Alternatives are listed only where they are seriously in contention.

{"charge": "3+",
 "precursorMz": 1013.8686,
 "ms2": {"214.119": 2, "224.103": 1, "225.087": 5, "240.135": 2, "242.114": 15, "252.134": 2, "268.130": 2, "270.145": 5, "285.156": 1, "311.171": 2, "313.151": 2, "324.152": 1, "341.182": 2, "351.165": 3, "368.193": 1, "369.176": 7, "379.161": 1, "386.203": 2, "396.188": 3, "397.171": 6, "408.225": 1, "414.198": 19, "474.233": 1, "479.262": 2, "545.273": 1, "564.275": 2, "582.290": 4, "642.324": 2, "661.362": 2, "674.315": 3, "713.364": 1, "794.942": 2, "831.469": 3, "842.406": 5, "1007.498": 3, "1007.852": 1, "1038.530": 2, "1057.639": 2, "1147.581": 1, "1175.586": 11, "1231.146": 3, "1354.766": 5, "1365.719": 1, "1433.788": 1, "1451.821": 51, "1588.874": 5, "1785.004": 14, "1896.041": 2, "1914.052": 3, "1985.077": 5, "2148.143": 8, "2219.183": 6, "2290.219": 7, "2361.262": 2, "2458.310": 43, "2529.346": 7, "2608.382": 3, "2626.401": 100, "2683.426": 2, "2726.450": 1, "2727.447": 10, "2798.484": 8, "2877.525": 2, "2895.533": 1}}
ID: (cam)-SPATPAPAAAYAEPVHPPAELLGIASTNLR
Assignment confidence: 0.80
Precursor neutral mass: 3038.584 Da
Annotation: 2626.401 y26, 1451.821 y14, 2458.310 y24, 414.198 b4, 242.114 b2, 1785.004 y17, 2727.447 y27, 2798.484 y28, 2148.143 y20, 2529.346 y25, 2290.219 y22, 2219.183 y21, 1588.874 y15, 1985.077 y19, 1354.766 y13, 270.145 PAT internal, 582.290 b6, 396.188 b4-H2O, 2608.382 y26-H2O, 1914.052 y18, 831.469 y8, 313.151 b3, 386.203 a4, 214.119 a2, 479.262 PAPAAA internal, 661.362 y6, 794.942 y15++, 311.171 APAA internal, 341.182 ATPA internal, 1057.639 y10, 2361.262 y23, 240.135 APA internal, 2877.525 y29-H2O, 1896.041 y18-H2O, 564.275 b6-H2O, 252.134 PAT-H2O internal, 474.233 PAAAY internal, 545.273 PAAAYA internal, 285.156 a3, 224.103 b2-H2O, 408.225 PAPAA internal, 2895.533 y29

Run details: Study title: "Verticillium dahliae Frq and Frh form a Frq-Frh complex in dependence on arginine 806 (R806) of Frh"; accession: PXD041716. Source species: Verticillium dahliae JR2. Recorded for this sample: strain: JR2; material: mycelium; medium: simulated xylem medium; time: 2 days; extract: GFP pull-down eluate. Protein digestion was performed with trypsin. For these measurements the instrument was Q Exactive HF. Peaks come from MaxQuant's processed lists, in which most multiply charged fragments are given as 1+.